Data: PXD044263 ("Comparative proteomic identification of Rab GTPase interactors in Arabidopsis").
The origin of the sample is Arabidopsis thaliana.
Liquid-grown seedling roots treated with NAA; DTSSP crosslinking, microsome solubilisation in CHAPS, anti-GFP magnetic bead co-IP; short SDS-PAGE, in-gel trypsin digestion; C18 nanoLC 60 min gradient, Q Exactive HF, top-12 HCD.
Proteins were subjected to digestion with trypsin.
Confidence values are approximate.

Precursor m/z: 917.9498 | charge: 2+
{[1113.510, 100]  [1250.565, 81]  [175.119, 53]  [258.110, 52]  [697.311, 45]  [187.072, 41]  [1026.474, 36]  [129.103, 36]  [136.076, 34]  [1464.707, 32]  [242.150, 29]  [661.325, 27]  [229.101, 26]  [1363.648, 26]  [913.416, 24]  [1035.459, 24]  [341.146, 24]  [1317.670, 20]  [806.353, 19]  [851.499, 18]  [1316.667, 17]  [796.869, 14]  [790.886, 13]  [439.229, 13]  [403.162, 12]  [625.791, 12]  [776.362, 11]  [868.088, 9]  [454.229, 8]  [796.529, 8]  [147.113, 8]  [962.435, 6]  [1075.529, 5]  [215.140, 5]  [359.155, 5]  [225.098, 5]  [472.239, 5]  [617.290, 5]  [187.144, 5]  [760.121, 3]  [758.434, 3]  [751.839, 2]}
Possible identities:
  GEAITLHSITDEEYTR (confidence 0.45)
  GEAITIHSITDEEYTR (confidence 0.45)
Peak assignments under the best match:
  1113.510 y9
  1250.565 y10
  175.119 y1
  258.110 b3
  697.311 y5
  187.072 b2
  1026.474 y8
  136.076 immonium Y
  1464.707 y12
  1363.648 y11
  439.229 y3
  625.791 y10(2+)
  454.229 b5-18
  215.140 int(IT)
  225.098 int(HS)
  472.239 b5
  187.144 int(IT-28)